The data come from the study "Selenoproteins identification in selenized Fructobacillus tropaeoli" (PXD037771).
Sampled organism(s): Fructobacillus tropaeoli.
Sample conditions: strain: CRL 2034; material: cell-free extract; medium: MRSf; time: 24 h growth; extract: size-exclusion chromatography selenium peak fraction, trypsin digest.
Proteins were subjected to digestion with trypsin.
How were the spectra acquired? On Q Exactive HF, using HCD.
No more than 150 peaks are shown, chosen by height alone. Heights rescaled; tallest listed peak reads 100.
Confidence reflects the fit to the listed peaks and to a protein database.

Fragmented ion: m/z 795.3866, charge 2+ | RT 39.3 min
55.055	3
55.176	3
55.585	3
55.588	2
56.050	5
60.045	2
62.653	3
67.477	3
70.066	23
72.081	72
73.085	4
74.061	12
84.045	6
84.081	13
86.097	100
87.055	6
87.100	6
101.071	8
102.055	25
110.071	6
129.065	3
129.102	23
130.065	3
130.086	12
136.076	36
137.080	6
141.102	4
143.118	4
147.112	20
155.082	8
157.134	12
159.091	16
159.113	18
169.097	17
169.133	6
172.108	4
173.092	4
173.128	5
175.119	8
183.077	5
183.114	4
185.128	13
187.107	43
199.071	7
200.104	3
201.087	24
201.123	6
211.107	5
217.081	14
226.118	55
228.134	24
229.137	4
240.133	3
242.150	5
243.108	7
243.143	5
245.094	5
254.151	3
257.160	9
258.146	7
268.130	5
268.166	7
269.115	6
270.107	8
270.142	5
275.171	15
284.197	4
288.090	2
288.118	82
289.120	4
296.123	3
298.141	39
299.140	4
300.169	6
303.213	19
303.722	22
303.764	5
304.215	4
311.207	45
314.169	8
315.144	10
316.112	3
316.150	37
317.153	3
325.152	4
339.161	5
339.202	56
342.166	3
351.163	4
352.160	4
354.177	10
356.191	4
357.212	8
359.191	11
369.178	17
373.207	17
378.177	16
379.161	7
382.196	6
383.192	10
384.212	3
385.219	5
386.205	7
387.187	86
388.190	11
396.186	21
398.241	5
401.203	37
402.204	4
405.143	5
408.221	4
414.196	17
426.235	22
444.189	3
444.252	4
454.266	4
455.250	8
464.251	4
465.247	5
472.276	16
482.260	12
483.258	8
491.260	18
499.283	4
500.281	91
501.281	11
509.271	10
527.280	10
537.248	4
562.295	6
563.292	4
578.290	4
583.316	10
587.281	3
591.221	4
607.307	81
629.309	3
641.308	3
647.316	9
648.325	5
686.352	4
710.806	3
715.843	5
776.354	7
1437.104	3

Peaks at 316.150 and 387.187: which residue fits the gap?
A difference of 71.037 is observed; it matches alanine (A), residue mass 71.037.

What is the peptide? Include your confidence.
1) VSEAIWQEM(ox)PQQK - 0.99

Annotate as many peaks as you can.
L/I immonium (86.097), y4 (500.281), b4 (387.187), int(SEA) (288.118), V immonium (72.081), b2 (187.107), b3-18 (298.141), b3 (316.150), int(SEAI) (401.203), E immonium (102.055), P immonium (70.066), y1-18 (129.102), y1 (147.112), a2 (159.113), b4-18 (369.178), b2-18 (169.097), W immonium (159.091), y2 (275.171), K-17 immonium (84.081), b5-18 (482.260), y1-17 (130.086), b4 M+1 (388.190), a4 (359.191), y4 M+1 (501.281), y5-64 (583.316), int(PQQ) (354.177), y5 (647.316), y2-18 (257.160), Q immonium (101.071), int(EAI) (314.169), int(SEA-18) (270.107), y6 (776.354), y2-17 (258.146), y3-17 (386.205), E-18 immonium (84.045), L/I immonium M+1 (87.100), y3-18 (385.219), int(QEM(ox)) (405.143), y5 M+1 (648.325), int(SEAI) M+1 (402.204), int(WQEM(ox)) (591.221), int(SEA) M+1 (289.120), b6 (686.352), V immonium M+1 (73.085), b3 M+1 (317.153), int(WQE) (444.189), S immonium (60.045)

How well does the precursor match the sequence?
Error in ppm: +2.0 (calculated m/z 795.3850).

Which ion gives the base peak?
The peak at m/z 86.097 is the ion L/I immonium, which here means the immonium ion of leucine or isoleucine.